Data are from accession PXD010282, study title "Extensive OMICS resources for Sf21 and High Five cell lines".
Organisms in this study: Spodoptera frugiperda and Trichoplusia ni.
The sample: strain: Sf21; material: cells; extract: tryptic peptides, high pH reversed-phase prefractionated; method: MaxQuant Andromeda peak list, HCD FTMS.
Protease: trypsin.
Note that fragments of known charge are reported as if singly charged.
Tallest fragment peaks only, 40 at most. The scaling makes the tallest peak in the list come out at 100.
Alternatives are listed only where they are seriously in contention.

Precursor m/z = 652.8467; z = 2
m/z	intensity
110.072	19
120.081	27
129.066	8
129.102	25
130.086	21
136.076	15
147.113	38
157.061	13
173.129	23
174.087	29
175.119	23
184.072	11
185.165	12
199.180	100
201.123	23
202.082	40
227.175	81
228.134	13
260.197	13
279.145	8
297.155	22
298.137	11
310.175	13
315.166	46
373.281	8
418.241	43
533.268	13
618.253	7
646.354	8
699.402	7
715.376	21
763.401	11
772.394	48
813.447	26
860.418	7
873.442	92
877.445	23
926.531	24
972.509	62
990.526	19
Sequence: NSLLNNM[Oxidation]ELIK
Posterior probability: 99%
Calculated mass: 1303.6806 Da
Error: -1.3 ppm
Bond coverage: 7 of 10
Peptide ends: one end was not made by the enzyme
Order not fixed by the main ion series: N1-S2, N6-E8
Assigned peaks: 129.102 (y1-H2O), 130.086 (y1-NH3), 147.113 (y1), 174.087 (a2), 184.072 (b2-H2O), 202.082 (b2), 260.197 (y2), 297.155 (b3-H2O), 298.137 (b3-NH3), 315.166 (b3), 373.281 (y3), 699.402 (y6-CH4SO), 763.401 (y6), 813.447 (y7-CH4SO), 860.418 (y7-NH3), 877.445 (y7), 926.531 (y8-CH4SO), 972.509 (y8-H2O), 990.526 (y8)